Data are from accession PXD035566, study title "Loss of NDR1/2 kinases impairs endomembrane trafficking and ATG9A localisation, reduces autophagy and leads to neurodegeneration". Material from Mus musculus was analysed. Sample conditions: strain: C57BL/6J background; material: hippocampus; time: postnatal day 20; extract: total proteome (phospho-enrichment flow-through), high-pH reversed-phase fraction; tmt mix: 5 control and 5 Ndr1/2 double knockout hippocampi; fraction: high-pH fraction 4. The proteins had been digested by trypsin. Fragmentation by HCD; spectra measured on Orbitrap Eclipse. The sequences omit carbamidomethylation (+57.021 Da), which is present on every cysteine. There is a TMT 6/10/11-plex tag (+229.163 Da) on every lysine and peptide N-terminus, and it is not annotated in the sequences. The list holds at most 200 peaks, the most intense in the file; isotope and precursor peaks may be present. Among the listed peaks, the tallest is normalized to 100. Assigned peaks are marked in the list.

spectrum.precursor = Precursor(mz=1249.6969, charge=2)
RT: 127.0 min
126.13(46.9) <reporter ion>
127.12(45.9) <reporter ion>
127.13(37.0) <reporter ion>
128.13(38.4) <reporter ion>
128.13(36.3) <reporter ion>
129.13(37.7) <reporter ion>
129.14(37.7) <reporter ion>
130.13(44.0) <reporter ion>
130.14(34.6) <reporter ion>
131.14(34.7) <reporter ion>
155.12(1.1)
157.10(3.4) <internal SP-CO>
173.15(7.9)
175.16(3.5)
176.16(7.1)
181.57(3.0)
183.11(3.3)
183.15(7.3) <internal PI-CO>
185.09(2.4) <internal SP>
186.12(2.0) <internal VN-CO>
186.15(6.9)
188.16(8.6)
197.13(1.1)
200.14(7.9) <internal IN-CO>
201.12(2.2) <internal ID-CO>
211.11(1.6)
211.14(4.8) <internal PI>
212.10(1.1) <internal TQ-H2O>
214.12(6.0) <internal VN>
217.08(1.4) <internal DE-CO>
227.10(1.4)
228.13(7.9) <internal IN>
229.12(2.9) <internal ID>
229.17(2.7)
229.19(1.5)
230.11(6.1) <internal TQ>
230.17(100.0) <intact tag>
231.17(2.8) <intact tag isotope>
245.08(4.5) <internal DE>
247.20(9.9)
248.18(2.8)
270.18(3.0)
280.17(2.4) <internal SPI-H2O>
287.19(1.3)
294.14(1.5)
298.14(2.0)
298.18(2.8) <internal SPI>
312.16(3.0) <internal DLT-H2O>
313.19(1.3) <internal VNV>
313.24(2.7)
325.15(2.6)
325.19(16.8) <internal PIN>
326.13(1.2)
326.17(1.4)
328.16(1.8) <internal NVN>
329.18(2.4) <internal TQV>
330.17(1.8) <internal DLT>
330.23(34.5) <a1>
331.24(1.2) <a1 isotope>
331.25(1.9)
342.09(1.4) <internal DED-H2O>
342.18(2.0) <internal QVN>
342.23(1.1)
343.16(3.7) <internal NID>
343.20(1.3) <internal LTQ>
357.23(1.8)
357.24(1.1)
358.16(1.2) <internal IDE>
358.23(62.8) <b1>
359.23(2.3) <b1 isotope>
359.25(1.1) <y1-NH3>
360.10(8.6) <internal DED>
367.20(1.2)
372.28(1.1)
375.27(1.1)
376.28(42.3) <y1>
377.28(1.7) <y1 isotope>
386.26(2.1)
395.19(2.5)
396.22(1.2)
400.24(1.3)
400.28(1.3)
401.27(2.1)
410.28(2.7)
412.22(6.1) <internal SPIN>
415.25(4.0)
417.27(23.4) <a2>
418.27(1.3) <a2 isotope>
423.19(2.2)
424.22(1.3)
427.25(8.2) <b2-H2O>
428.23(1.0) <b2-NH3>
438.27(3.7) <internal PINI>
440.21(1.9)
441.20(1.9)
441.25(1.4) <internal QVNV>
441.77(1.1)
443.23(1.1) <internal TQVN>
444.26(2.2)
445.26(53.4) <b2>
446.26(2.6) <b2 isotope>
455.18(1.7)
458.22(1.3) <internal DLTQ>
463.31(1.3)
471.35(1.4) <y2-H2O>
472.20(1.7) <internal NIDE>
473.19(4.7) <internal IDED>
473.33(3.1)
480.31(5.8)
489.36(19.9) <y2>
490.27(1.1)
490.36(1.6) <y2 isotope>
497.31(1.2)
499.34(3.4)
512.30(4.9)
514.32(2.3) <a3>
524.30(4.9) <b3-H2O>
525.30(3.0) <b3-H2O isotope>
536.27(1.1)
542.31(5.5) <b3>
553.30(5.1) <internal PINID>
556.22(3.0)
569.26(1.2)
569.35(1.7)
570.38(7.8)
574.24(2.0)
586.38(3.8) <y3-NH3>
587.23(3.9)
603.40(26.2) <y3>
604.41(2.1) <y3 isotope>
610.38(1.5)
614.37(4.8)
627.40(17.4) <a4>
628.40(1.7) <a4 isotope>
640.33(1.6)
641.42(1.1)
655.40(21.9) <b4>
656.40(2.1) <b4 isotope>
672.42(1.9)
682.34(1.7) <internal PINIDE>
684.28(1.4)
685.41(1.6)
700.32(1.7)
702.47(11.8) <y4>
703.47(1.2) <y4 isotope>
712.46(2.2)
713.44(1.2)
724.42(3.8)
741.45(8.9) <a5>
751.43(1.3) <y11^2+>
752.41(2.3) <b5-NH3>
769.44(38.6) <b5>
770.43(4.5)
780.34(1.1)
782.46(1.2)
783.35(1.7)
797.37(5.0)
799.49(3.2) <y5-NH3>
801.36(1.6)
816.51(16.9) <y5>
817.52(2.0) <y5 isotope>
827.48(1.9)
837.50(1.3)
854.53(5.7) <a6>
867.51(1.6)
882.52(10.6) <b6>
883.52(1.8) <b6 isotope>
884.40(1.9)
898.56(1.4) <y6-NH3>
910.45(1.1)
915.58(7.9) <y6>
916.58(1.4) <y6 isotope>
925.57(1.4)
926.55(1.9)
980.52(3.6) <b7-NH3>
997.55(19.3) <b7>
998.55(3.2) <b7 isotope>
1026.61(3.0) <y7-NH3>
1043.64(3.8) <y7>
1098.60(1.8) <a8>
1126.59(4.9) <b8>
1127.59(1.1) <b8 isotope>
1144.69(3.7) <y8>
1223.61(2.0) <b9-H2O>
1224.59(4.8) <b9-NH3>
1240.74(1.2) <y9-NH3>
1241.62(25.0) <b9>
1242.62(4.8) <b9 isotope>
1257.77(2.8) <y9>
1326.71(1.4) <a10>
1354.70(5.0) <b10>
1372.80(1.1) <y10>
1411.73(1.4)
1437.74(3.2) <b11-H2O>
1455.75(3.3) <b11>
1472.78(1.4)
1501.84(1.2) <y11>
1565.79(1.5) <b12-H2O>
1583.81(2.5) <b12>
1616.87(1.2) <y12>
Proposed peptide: QSPINIDEDLTQVNVNLK
Confidence: firm
Theoretical neutral mass: 2497.3794 Da
Error: -0.0 ppm
Share of listed intensity explained: 85%
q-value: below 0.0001
Source protein: Receptor-type tyrosine-protein phosphatase zeta (Ptprz1, B9EKR1)
Species: Mus musculus
Residues whose order the peaks leave open: none